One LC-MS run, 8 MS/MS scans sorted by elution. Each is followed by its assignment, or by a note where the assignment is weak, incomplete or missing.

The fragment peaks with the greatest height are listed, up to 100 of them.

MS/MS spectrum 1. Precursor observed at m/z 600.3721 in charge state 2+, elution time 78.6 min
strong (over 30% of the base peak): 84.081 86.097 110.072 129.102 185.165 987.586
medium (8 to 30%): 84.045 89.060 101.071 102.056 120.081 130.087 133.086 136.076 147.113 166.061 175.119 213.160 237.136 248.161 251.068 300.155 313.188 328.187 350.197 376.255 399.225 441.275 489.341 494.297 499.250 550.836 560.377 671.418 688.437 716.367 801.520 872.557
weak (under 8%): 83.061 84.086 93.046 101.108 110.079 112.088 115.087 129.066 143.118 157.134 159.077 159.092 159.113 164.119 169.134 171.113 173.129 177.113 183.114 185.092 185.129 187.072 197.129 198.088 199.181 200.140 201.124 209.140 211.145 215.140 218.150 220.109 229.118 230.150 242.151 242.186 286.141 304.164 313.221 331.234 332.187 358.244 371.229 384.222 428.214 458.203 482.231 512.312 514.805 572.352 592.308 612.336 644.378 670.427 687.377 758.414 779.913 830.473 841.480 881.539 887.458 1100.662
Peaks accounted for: immonium Q-17 84.05, immonium K-17 84.08, immonium L/I 86.10, immonium Q 101.07, immonium K 101.11, y1-18 129.10, y1-17 130.09, y1 147.11, internal AL-28 157.13, internal DA-28 159.08, internal AL 185.13, a2 185.17, internal DA 187.07, internal LD-28 201.12, b2 213.16, internal LD 229.12, y2-18 230.15, internal LQ 242.15, internal IK 242.19, y2 248.16, internal LDA 300.16, internal ALQ 313.19, internal AIK 313.22, b3 328.19, y3-18 358.24, a4 371.23, y3 376.26, internal ALQA 384.22, b4 399.23, internal DALQ 428.21, y4 489.34, y9(2+) 494.30, b5 512.31, y10(2+) 550.84, y5 560.38, y6-18 670.43, y6 688.44, y7 801.52, y8 872.56, y9 987.59, y10 1100.66
Peptide: VLDALQAIKTK (99%)

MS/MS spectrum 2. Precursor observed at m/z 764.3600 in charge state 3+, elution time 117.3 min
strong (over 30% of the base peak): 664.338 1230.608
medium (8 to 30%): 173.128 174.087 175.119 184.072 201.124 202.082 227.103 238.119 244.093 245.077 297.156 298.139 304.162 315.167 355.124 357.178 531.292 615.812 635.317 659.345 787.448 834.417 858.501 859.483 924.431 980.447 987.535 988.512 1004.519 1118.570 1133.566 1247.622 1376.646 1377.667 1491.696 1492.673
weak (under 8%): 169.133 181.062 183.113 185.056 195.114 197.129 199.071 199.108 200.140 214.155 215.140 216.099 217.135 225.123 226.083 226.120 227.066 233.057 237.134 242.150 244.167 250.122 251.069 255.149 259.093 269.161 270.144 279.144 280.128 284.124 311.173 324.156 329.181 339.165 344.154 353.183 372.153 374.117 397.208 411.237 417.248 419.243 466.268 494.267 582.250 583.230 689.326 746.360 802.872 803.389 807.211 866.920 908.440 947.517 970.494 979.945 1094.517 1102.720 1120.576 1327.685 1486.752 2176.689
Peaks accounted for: a2 174.09, y1 175.12, b2-18 184.07, b2-17 185.06, b2 202.08, b3-18 297.16, b3-17 298.14, y2 304.16, internal SLQ-18 311.17, b3 315.17, internal SLQ 329.18, internal LQD 357.18, internal QDQ 372.15, y3 417.25, y8(2+) 494.27, y4 531.29, y5 659.35, y6 787.45, y13(2+) 802.87, y7 858.50, y14(2+) 866.92, y15(2+) 924.43, y8-17 970.49, y16-17(2+) 979.95, y16-17(2+) M+1 980.45, y8 987.54, y9 1118.57, y10-17 1230.61, y10 1247.62, y11 1376.65, y12 1491.70
Peptide: NSLQDQLDEEMEAKQNLER with an M+1 precursor (90%)

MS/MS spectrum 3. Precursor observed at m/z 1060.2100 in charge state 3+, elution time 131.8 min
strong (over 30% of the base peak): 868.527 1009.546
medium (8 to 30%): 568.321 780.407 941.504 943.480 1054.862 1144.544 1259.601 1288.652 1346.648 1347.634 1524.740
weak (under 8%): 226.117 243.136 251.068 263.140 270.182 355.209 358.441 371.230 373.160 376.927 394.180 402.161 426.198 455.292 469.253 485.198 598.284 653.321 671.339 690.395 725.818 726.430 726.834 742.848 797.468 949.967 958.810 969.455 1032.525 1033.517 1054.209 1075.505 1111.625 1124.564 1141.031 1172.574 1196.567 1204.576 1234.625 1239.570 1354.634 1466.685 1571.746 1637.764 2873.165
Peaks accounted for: b3 270.18, y3 355.21, b4 371.23, internal TAND 402.16, internal PDVN 426.20, y4 469.25, y5 568.32, b7-18 653.32, b7 671.34, y7 780.41, y8 943.48, parent-17(3+) 1054.21, b11 1111.63, y10 1172.57, y11 1259.60, y12 1346.65, y13-17 1466.69
Peptide: LGVTANDVKNVIIWGNHSSTQYPDVNHAK with an M+1 precursor (90%)

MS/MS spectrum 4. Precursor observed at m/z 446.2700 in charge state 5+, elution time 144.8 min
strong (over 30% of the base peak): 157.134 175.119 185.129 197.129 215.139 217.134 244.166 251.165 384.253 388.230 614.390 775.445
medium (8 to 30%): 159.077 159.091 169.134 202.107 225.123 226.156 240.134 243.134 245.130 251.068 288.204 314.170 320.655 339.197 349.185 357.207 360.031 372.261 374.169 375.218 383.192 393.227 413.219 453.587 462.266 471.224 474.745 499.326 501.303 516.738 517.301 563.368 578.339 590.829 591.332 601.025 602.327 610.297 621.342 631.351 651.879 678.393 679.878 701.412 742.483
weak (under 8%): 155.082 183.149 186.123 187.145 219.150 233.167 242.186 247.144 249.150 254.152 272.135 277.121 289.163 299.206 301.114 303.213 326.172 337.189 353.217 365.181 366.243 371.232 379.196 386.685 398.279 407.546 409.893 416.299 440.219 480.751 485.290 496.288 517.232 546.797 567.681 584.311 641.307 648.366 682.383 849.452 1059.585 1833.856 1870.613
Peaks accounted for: a2 157.13, b2 185.13, y2-18 226.16, y2 244.17, internal GLK 299.21, internal GNE 301.11, b3 314.17, internal EIK-18 353.22, internal EIK 371.23, y3 372.26, internal GLKV 398.28, internal KLEK 499.33, y4 501.30, y10(2+) 578.34, y16(3+) 601.03, y5 614.39, y11(2+) 651.88, y12(2+) 701.41, y6 742.48
Peptide: ALELTGLKVFGNEIKLEKPK (99%)

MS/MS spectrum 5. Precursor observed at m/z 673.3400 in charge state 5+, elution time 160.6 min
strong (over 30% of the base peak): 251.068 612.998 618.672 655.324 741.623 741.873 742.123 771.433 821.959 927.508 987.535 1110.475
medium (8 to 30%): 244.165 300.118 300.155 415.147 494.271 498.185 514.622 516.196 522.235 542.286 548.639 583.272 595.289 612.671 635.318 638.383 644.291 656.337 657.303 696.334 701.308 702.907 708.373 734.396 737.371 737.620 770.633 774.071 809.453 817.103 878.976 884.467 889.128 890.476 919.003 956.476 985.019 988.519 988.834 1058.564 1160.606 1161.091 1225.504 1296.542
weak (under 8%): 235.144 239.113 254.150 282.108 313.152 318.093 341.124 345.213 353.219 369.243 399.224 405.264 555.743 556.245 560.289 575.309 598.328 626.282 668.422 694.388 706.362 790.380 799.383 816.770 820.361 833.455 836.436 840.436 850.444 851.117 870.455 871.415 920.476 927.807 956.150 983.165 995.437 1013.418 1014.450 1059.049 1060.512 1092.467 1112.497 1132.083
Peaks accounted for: internal DPS-18 282.11, internal DPS 300.12, internal LAD 300.16, internal PNT 313.15, internal SDD 318.09, b4 399.22, internal DPSD 415.15, y12(3+) 514.62, internal PSDDT 516.20, y15(3+) 618.67, y10(2+) 638.38, internal PSDDTK 644.29, y5-17 668.42, y11-17(2+) 694.39, y11(2+) 702.91, y12(2+) 771.43, y19(3+) 774.07, y20(3+) 816.77, y20(3+) M+1 817.10, y13(2+) 821.96, y21(3+) 850.44, y14-17(2+) 870.46, y14(2+) 878.98, y15-17(2+) 919.00, y15(2+) 927.51, y24(3+) 956.15, y16(2+) 985.02, y17(2+) 1058.56, b20-17(2+) 1092.47, y18(2+) 1132.08, y19(2+) 1160.61
Peptide: VLADPSDDTKGFFDPNTHENLTYVQLLRR with an M+1 precursor (90%)

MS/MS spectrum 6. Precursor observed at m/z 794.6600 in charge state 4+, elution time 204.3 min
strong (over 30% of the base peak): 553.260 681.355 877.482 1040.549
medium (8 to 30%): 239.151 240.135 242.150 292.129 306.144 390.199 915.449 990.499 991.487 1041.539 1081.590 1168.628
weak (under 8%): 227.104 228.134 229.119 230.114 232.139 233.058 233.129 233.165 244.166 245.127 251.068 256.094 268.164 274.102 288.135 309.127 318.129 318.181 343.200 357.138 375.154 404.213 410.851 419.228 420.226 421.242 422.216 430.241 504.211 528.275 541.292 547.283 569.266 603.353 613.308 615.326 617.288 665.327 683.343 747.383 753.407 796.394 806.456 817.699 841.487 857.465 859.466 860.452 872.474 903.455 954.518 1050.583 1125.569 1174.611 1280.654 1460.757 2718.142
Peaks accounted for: internal NL 228.13, internal QT 230.11, internal LQ 242.15, internal DTG-18 256.09, internal DTG 274.10, internal TGF-18 288.14, internal TGF 306.14, b3 318.13, internal GFL 318.18, internal LQT 343.20, b4-18 357.14, b4 375.15, y4 390.20, internal TGFL 419.23, internal LGHN 422.22, y8-18(2+) 430.24, b5-18 504.21, y5 553.26, b6-18 617.29, y6 681.36, y8-18 859.47, y8-17 860.45, y8 877.48, b26(3+) 991.49, y9 1040.55, y10 1168.63, y11-17 1280.65, y12 1460.76
Peptide: TDTGFLQTLGHNLFGIYQ[+0.9840]KYPVKYGEGK (40%) or TDTGFLQTLGHN[+0.9840]LFGIYQKYPVKYGEGK (25%) or TDTGFLQTLGHNLFGIYQKYPVKYGEGK with an M+1 precursor (15%) or TDTGFLQ[+0.9840]TLGHNLFGIYQKYPVKYGEGK (10%)

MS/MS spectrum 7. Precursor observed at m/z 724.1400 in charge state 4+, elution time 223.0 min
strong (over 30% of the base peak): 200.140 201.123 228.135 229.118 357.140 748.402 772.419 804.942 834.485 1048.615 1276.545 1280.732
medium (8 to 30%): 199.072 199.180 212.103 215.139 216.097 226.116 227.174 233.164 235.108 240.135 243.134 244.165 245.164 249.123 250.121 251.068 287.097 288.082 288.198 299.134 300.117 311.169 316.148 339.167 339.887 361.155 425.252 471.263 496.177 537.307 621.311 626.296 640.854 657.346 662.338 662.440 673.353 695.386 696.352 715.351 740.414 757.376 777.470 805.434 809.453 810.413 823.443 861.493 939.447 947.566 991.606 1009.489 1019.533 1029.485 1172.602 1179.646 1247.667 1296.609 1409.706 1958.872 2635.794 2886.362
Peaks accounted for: a2 200.14, b2 228.14, internal N[+0.9840]GD 288.08, b4-18 425.25, y11(2+) 640.85, y5 662.44, y13(2+) 748.40, b7 772.42, y6 777.47, y14(2+) 804.94, y7 834.49, y15(2+) 861.49, y8 947.57, y9 1048.62, b11 1172.60, y10 1179.65
Peptide: NIKSVTELN[+0.9840]GDIITNTMTLGDIVFKR (85%) or anything else (15%)

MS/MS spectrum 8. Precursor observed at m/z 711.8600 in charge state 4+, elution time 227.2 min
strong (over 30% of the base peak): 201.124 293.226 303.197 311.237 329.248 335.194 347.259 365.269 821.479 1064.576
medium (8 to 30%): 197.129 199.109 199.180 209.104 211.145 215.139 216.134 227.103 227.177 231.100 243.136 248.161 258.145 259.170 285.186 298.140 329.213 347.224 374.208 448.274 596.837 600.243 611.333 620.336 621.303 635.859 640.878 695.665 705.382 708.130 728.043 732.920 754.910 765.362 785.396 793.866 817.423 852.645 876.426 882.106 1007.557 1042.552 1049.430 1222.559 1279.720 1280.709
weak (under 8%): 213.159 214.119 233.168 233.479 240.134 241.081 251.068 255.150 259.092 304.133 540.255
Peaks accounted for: b2 201.12, y2 248.16, y3 335.19, internal PLY 374.21, y4 448.27, y10(2+) 596.84, y5 611.33, y7 821.48, y8 1007.56, y9 1064.58, y11 1279.72
Peptide: SIEDFAHSSFQMALSKGWPLYLSTK with an M+1 precursor (90%)

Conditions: This one is from Homo sapiens. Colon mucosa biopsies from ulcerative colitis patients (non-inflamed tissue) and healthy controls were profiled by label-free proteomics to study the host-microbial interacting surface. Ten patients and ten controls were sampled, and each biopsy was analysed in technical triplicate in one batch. Recorded for this sample: material: colon mucosa biopsy (sigmoid); clinical group: ulcerative colitis (non-inflamed tissue); method: nanoLC C18, Q Exactive Plus, positive DDA, label-free. The digestion used trypsin. These are HCD spectra.